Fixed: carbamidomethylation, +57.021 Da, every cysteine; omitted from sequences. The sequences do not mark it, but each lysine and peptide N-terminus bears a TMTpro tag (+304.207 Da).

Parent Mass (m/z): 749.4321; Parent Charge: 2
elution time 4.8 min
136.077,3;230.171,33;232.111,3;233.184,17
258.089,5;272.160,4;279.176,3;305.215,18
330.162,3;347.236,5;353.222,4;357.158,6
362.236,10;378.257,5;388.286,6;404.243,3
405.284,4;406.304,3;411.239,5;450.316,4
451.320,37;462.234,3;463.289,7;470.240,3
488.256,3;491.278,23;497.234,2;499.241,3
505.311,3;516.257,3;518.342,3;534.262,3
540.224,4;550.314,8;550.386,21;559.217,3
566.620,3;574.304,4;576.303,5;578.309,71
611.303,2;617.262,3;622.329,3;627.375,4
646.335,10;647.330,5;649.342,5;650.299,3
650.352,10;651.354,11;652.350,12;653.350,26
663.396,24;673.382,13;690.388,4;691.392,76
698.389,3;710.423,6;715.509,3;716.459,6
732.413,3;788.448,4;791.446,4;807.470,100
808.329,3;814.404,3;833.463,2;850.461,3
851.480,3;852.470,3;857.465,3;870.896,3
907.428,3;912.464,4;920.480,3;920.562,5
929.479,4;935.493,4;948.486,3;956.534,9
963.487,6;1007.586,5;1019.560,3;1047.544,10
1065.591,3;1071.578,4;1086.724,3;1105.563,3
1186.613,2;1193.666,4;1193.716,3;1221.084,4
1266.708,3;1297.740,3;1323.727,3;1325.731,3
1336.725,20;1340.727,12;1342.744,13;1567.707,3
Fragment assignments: PC internal 258.089, tag ion 305.215, PCV internal 357.158, b1 362.236, y4^2 404.243, y1 451.320, a2 463.289, LPCV internal 470.240, b2 491.278, a3 550.314, y2 550.386, b3 578.309, a4 663.396, b4-H2O 673.382, b4 691.392, y3 710.423, b5 788.448, y4 807.470, a6 920.480, y5 920.562, b6 948.486, y6 1007.586, b7 1047.544
Candidates:
- GESLPCVK | 0.99
Modified residues: only the fixed ones
Matched intensity: 53%
Cleavages seen: 7 of 7
Source protein: Integrin alpha-1 (ITGA1, P56199)
Residues: 87-94
Taxon: Homo sapiens

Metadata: Sampled organism(s): Homo sapiens. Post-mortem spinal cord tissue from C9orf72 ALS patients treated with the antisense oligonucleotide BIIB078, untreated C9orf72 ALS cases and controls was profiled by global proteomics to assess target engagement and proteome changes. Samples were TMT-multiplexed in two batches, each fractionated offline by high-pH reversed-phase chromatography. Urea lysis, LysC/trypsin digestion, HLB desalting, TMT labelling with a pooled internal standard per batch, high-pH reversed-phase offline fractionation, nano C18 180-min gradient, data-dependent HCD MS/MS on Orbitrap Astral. Conditions of this sample: run type: fraction series; material: spinal cord tissue; extract: high-pH reversed-phase peptide fraction; fraction: 86. Digestion of the proteins employed trypsin. Fragmentation by HCD; spectra measured on Orbitrap Astral.